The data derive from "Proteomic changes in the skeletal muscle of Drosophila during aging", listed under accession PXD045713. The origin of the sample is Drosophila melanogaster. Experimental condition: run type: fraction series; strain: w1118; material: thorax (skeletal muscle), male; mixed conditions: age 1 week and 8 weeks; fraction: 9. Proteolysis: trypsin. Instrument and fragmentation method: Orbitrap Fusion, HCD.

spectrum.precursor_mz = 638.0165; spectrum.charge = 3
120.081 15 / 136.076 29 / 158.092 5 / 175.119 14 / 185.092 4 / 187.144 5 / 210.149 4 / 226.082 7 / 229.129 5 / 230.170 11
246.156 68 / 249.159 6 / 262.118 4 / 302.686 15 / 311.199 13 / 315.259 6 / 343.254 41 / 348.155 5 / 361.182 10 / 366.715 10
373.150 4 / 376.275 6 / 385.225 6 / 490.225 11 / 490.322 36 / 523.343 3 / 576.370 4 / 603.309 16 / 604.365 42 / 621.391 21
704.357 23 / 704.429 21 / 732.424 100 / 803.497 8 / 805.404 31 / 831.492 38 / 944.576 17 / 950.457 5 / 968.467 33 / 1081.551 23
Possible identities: {"[TMT6plex]-LFNQVLYTTIEDAR": "99%"}
Modifications: a TMT 6/10/11-plex tag on the N-terminus; Error: -1.5 ppm; Share of listed intensity explained: 85%; Bond coverage: 13 of 13; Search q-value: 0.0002; Source protein: GH03980p (Hf, Q9VIQ4); Protein positions: 54-67; Taxon: Drosophila melanogaster; Observed mass: 1911.028 Da
Fragment matches: [(175.119, "y1"), (246.156, "y2"), (361.182, "y3"), (490.225, "y4"), (603.309, "y5"), (704.357, "y6"), (805.404, "y7"), (968.467, "y8"), (1081.551, "y9"), (343.254, "b1"), (490.322, "b2"), (604.365, "b3"), (732.424, "b4"), (831.492, "b5"), (944.576, "b6"), (158.092, "y1-NH3"), (229.129, "y2-NH3"), (950.457, "y8-H2O"), (315.259, "a1"), (576.370, "a3"), (704.429, "a4"), (803.497, "a5"), (262.118, "internal FN"), (120.081, "imm. F"), (136.076, "imm. Y"), (230.170, "cleaved tag")]